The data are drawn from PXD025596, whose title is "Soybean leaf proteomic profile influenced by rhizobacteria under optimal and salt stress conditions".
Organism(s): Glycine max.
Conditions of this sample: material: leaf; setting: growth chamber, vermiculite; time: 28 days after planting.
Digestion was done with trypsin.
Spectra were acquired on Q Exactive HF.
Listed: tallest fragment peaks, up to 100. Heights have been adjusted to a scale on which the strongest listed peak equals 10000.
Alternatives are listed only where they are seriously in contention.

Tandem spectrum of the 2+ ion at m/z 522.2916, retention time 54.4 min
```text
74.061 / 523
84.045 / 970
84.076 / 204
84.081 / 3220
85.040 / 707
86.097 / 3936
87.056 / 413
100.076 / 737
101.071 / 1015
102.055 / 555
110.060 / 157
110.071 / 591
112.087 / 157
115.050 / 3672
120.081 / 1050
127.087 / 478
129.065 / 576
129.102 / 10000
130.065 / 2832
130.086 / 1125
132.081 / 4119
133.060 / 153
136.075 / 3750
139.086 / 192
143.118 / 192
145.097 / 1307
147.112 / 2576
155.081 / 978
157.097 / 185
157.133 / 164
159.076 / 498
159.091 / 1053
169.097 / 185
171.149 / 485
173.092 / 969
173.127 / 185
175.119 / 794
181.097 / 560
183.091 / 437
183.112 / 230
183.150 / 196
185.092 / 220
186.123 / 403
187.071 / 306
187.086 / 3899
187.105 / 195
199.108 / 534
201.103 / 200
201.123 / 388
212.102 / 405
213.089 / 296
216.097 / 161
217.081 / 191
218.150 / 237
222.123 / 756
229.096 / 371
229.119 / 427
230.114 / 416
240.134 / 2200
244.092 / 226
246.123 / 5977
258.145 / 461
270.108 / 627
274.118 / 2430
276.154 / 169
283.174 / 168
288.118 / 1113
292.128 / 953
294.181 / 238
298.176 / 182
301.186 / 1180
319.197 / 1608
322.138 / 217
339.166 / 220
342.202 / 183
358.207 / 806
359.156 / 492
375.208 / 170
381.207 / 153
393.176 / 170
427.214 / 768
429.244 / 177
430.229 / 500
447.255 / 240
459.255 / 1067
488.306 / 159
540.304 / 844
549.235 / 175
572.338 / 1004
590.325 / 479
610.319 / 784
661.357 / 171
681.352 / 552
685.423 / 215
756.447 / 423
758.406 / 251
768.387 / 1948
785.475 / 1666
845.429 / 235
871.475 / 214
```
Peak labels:
* 147.11 = y1
* 301.19 = y3
* 358.21 = y4
* 459.26 = y5
* 572.34 = y6
* 685.42 = y7
* 173.09 = b2
* 288.12 = b3
* 359.16 = b4
* 129.10 = y1-H2O
* 130.09 = y1-NH3
* 186.12 = y2-H2O
* 187.11 = y2-NH3
* 283.17 = y3-H2O
* 155.08 = b2-H2O
* 270.11 = b3-H2O
* 145.10 = a2
* 74.06 = immonium T
* 84.08 = immonium K-NH3
* 86.10 = immonium L/I
Top hit: ATDAIITGPGK
Reliability: confident, 99%
Alternative assignments: none
Chemical formula: C45H78N12O16
Error: +2.7 ppm
Share of listed intensity explained: 34%
Source protein: Isocitrate dehydrogenase [NADP] (LOC100819151, I1K1I6)
Location: 198-208
Order not shown by the fragments: A1-T2, P9-G10